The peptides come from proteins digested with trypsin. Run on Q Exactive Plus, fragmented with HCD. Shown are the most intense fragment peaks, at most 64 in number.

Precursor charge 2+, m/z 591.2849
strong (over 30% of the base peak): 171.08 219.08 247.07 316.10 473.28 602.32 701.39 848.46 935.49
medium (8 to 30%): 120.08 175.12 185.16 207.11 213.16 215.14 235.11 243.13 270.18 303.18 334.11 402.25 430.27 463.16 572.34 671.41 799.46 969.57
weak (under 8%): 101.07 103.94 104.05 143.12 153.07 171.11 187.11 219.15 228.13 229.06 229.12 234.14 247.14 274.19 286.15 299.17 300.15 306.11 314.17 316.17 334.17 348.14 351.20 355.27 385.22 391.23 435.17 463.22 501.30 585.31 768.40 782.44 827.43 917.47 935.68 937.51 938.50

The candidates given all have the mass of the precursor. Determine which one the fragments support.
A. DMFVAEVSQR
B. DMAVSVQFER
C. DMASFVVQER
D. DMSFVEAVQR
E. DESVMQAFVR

Option D. Per candidate, the matched b and y ions number 4 for A, 3 for B, 3 for C, 11 for D and 3 for E.

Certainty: almost certain, 99%
Labelled peaks: 175.12 (y1), 303.18 (y2), 402.25 (y3), 473.28 (y4), 602.32 (y5), 701.39 (y6), 351.20 (y6 2+), 848.46 (y7), 935.49 (y8), 247.07 (b2), 334.11 (b3), 286.15 (y2-NH3), 385.22 (y3-NH3), 917.47 (y8-H2O), 229.06 (b2-H2O), 316.10 (b3-H2O), 463.16 (b4-H2O), 219.08 (a2), 306.11 (a3), 143.12 (AV-CO internal), 171.11 (AV internal), 207.11 (SF-CO internal), 219.15 (FV-CO internal), 228.13 (VQ internal), 229.12 (VE internal), 235.11 (SF internal), 247.14 (FV internal), 299.17 (AVQ internal), 300.15 (VEA internal), 316.17 (SFV-H2O internal), 334.17 (SFV internal), 101.07 (Q immonium), 104.05 (M immonium), 120.08 (F immonium)
Probably mixed in: VLGLQVAAPVSK, charge 2, m/z 591.37; its peaks: 213.16 (b2), 234.14 (y2), 270.18 (b3), 430.27 (y4), 501.30 (y5), 572.34 (y6), 671.41 (y7), 799.46 (y8), 969.57 (y10)